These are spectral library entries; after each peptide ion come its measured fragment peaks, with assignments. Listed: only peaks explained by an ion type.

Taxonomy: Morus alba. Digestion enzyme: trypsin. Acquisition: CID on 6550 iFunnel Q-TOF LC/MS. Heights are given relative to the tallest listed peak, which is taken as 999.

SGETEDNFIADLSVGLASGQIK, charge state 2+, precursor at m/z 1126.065
242.148	315	int(GLA)
532.309	601	y5
603.341	555	y6
619.218	527	b6
716.245	387	b7-NH3
733.254	390	b7
773.445	672	y8
863.291	999	b8-NH3
872.513	720	y9
880.316	573	b8
959.546	757	y10
975.425	313	b9-H2O
976.376	304	b9-NH3
1072.620	305	y11
1117.560	363	precursor-NH3 2+
1187.661	327	y12
1258.691	900	y13
1292.566	418	b12
1371.785	518	y14
1518.671	310	b15-NH3
1518.821	304	y15
Conf.: confident, 99%

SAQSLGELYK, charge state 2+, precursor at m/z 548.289
60.043	201	a1
84.043	357	Imm-E-H2O
86.096	433	Imm-L/I
101.070	736	Imm-Q
131.078	500	a2
136.075	119	Imm-Y
147.112	560	y1
159.075	999	b2
187.069	90	int(GE)
287.132	441	b3
310.175	366	y2
356.156	128	b4-H2O
423.267	144	y3
460.251	160	y8-H2O 2+
469.249	512	y8 2+
487.244	77	b5
539.290	134	precursor-H2O 2+
591.323	72	y5-H2O
609.321	665	y5
722.408	173	y6
809.439	584	y7
937.494	293	y8
Conf.: confident, 99%

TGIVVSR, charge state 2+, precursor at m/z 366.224
72.081	63	Imm-V
74.059	126	a1
86.096	999	Imm-L/I
131.081	35	a2
159.073	118	b2
175.118	32	y1
272.157	307	b3
361.220	107	y3
371.229	29	b4
460.285	447	y4
470.294	44	b5
573.378	75	y5
630.386	89	y6
Conf.: confident, 98%